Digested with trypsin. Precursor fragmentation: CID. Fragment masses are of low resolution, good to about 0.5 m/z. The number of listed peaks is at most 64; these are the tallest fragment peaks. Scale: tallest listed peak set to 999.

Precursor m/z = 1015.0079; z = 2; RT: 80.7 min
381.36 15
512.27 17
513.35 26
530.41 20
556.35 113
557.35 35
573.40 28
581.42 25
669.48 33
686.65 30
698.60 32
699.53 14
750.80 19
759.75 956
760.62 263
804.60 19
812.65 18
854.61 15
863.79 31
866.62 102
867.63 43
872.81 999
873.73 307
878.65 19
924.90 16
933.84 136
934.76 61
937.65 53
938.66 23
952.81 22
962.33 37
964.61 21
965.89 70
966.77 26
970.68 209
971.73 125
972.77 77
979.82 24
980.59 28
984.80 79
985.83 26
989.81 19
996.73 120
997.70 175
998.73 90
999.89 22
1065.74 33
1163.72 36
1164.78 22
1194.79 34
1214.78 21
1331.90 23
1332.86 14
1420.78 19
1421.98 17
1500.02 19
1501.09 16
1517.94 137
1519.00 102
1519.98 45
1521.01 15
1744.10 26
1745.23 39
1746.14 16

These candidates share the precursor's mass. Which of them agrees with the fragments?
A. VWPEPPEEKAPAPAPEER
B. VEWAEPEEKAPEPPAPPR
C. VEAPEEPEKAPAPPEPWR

VWPEPPEEKAPAPAPEER, listed as A. Match counts for b and y ions: 19 for A, 4 for B and 1 for C.

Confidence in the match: 0.99
Peak identities:
872.81: y(16) 2+
759.75: y(14) 2+
1517.94: y(14)
1519.00: y(14) 13C
866.62: y(8)
965.89: y(17) 2+
937.65: y(9)
867.63: y(8) 13C
1163.72: b(10)
1194.79: y(11)
1065.74: y(10)
698.60: y(6)
513.35: y(4)-NH3
1744.10: y(16)
581.42: a(5)
1331.90: b(12)
938.66: y(9) 13C
1164.78: b(10) 13C
964.61: b(8)
530.41: y(4)
1332.86: b(12) 13C
699.53: y(6) 13C